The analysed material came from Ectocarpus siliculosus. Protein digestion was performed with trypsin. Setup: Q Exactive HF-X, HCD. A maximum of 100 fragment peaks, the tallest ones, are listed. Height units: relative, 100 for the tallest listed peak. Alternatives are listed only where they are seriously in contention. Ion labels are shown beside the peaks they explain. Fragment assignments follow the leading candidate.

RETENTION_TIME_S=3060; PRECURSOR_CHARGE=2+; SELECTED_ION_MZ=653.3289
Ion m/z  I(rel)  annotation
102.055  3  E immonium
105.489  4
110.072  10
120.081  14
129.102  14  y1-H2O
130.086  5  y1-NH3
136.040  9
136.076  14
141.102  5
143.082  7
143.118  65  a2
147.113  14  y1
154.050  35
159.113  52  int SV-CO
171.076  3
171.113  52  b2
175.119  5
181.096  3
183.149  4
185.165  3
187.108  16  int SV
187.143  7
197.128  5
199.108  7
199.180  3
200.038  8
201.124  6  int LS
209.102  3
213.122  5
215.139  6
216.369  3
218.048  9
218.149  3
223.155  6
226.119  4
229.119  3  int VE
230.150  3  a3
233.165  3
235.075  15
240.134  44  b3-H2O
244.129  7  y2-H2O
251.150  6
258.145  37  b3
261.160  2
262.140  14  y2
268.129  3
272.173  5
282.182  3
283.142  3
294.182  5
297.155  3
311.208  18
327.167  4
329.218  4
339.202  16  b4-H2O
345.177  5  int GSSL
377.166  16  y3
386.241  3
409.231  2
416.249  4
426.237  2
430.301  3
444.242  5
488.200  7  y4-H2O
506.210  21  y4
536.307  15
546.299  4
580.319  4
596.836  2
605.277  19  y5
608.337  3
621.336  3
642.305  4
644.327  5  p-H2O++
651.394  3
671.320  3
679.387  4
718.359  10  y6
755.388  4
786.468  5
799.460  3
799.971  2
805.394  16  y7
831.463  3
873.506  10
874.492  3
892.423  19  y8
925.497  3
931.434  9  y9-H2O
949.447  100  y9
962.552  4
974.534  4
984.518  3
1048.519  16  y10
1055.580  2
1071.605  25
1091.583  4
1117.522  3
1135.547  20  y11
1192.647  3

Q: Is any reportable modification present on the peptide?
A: None.

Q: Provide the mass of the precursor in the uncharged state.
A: 1304.643 Da, from (m/z − 1.00728) × 2.

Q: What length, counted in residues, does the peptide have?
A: The peptide has 13 residues.

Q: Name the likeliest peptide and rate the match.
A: GLSVGSSLVEDDK
Est. probability: 0.99

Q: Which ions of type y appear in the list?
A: y1, y2, y3, y4, y5, y6, y7, y8, y9, y10 and y11.